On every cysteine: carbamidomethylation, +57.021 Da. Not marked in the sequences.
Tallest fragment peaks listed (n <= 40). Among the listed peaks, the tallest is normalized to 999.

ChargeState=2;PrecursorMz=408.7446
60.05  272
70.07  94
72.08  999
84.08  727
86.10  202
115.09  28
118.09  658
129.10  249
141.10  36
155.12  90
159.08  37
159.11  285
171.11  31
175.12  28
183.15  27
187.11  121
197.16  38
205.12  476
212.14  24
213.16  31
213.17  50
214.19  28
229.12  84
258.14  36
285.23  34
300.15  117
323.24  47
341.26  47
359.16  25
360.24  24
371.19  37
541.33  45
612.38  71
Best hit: KLVEAASV
Reliability: 95%
Modifications: none
Calculated mass: 815.4753 Da
Explained intensity: 78%
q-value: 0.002
From protein: Small ribosomal subunit protein uS2 (rpsB, N0B5J7)
Protein positions: 322-329
Fragment annotation:
- 118.09: y1
- 205.12: y2
- 341.26: b3
- 541.33: b5
- 612.38: b6
- 187.11: y2-H2O
- 258.14: y3-H2O
- 323.24: b3-H2O
- 214.19: a2
- 159.08: AS internal
- 229.12: VE internal
- 300.15: VEA internal
- 359.16: EAAS internal
- 60.05: imm(S)
- 72.08: imm(V)
- 84.08: imm(K-NH3)
- 86.10: imm(L/I)

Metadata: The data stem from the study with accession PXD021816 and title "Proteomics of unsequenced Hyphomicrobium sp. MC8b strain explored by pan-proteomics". The sample analysed here came from Hyphomicrobium sp. MC8b. The sample: strain: MC8b; material: cells; medium: mineral minimal medium; time: exponential phase; genome: PRJEB40967. Protease for the digest: trypsin. What were the spectra measured on? Q Exactive HF.